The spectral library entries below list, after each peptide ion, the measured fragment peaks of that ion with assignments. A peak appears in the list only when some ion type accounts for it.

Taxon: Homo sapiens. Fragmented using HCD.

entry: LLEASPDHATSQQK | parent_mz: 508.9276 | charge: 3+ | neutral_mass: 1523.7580
Product m/z	abundance	assignment
110.071	8	imm(H)
129.102	19	y1-H2O
130.086	10	y1-NH3
147.113	14	y1
155.082	6	int(AT-H2O)
173.092	11	int(AT)
199.180	100	a2
201.087	12	int(EA)
213.087	8	int(PD)
215.139	16	int(LE-CO)
227.175	33	b2
243.134	20	int(LE)
257.161	7	y2-H2O
258.145	13	y2-NH3
275.171	10	y2
400.206	16	y7 2+
490.262	8	y4
497.240	9	y9-H2O 2+
506.246	31	y9 2+
549.762	31	y10 2+
576.275	6	y11-H2O 2+
585.280	12	y11 2+
591.309	17	y5
640.796	23	y12-H2O 2+
649.802	19	y12 2+
662.345	26	y6
706.342	8	y13 2+
799.406	14	y7
914.434	8	y8
1011.484	22	y9
1098.521	6	y10
ID confidence: 0.99

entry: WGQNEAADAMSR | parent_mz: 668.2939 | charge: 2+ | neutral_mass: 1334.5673
Product m/z	abundance	assignment
159.092	67	imm(W)
175.119	5	y1
244.111	6	b2
262.152	15	y2
355.141	14	b3-NH3
372.169	26	b3
393.194	16	y3
464.228	54	y4
469.185	20	b4-NH3
537.736	21	y10-H2O 2+
579.258	38	y5
598.227	21	b5-NH3
615.252	5	b5
650.294	72	y6
659.782	23	parent-NH3 2+
721.332	100	y7
832.362	5	y8-H2O
850.376	43	y8
947.393	6	y9-NH3
964.419	74	y9
1075.453	5	y10-NH3
1092.475	5	y10
1149.499	52	y11
ID confidence: 0.99

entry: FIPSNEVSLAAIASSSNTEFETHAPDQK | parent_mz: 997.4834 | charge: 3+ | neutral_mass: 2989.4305
Product m/z	abundance	assignment
120.081	44	imm(F)
233.164	100	a2
257.159	13	y2-H2O
258.144	21	y2-NH3
261.159	22	b2
275.171	44	y2
299.134	13	int(PSN)
428.176	61	int(PSNE)
487.250	79	y4
527.245	44	int(PSNEV)
558.286	27	y5
614.275	12	int(PSNEVS)
695.343	14	y6
796.381	15	y7
839.377	12	y15 2+
874.889	32	y16 2+
910.765	69	y26 3+
925.431	14	y8
931.425	34	y17 2+
966.952	29	y18 2+
967.448	39	y18 2+ M+1
1002.468	33	y19 2+
1072.501	19	y9
1102.526	50	y21 2+
1152.052	14	y22 2+
1152.557	25	y22 2+ M+1
1317.099	12	y25 2+
1365.651	38	y26 2+
1366.141	73	y26 2+ M+1
1677.728	14	y15
1678.745	22	y15 M+1
1748.746	18	y16
ID confidence: 0.99